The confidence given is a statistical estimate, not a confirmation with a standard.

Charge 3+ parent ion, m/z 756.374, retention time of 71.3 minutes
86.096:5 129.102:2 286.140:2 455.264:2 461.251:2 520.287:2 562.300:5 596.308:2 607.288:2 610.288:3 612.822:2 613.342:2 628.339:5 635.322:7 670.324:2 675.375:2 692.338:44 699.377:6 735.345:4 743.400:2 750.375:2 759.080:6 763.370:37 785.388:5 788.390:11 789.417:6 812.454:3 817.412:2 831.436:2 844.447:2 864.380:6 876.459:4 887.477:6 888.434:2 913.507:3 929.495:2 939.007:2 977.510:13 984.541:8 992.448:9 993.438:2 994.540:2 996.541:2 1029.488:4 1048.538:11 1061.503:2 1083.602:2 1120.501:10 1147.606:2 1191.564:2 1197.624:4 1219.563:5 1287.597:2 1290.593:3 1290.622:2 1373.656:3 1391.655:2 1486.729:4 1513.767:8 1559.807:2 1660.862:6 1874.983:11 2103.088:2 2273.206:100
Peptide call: ASRYEQEQQVATLAGDVVM(ox)R
Conf.: firm
Alternatives: none
Monoisotopic mass: 2266.1012 Da
Share of listed intensity explained: 51%
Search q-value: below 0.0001
Order not fixed by the main ion series: A1-E5, V17-R20
Labelled peaks: 86.096 imm L/I, 520.287 y4, 607.288 b5, 610.288 b10^2, 628.339 y6-CH4SO, 635.322 y5, 692.338 y6, 699.377 y7-CH4SO, 735.345 b6, 750.375 precursor-H2O^3, 763.370 y7, 788.390 b14^2, 864.380 b7, 876.459 y8, 913.507 y9-CH4SO, 977.510 y9, 984.541 y10-CH4SO, 992.448 b8, 1048.538 y10, 1120.501 b9, 1147.606 y11, 1219.563 b10, 1290.593 b11, 1373.656 b12-H2O, 1391.655 b12, 1486.729 b13-H2O, 1660.862 y15

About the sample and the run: The sample derives from Pseudomonas fluorescens. Cultures grown 24 h in BHI broth, pelleted; whole-cell lysates urea-denatured, cysteines alkylated with iodoacetamide, trypsin digested; nanoLC-MS/MS on TripleTOF 6600 with information-dependent acquisition, ProteinPilot search against UniProt P. fluorescens. enzyme=trypsin. Acquisition instrument: TripleTOF 6600.